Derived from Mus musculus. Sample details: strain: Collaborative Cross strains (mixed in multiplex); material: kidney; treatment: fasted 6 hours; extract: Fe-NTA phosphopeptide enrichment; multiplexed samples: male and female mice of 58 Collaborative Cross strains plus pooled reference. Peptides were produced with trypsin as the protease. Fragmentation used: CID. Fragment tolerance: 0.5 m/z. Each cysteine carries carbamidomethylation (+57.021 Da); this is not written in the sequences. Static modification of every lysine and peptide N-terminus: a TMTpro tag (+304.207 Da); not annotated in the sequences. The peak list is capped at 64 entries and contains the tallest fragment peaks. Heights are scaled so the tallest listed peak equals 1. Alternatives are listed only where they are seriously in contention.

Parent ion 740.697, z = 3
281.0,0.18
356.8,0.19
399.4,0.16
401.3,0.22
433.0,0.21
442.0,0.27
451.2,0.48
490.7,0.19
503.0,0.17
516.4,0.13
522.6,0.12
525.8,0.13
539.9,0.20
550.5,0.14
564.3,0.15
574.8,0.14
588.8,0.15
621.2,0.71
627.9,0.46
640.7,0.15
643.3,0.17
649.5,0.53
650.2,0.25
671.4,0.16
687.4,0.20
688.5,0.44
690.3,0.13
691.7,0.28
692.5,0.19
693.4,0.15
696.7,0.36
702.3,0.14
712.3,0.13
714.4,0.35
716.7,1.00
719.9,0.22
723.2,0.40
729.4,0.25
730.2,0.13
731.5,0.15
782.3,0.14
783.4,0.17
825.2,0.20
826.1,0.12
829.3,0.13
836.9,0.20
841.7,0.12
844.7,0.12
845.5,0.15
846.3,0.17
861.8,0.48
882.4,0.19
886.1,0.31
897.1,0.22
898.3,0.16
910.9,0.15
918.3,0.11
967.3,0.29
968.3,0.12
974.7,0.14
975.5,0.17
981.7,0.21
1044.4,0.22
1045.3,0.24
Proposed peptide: HSNS(+79.97)LGPVFDHEDLLR
Probability correct: 0.65
Other possibilities: HS(+79.97)NSLGPVFDHEDLLR, probability 0.35
Protein match: Leucine-rich repeat serine/threonine-protein kinase 2 (Lrrk2, Q5S006)
Residues: 932-947
Species: Mus musculus
Annotation under the best match: 401.3 -> y3 | 782.3 -> y6 | 897.1 -> y7 | 1044.4 -> y8 | 522.6 -> y8++ | 621.2 -> y10++ | 649.5 -> y11++ | 846.3 -> y14++ | 442.0 -> b1 | 643.3 -> b3 | 588.8 -> b8++ | 719.9 -> b10++ | 712.3 -> b4-H3PO4 | 825.2 -> b5-H3PO4 | 882.4 -> b6-H3PO4 | 539.9 -> b8-H3PO4++ | 861.8 -> b13-H3PO4++ | 490.7 -> b6++ or b7-H3PO4++ | 826.1 -> b5-H3PO4 iso1 | 898.3 -> y7 iso1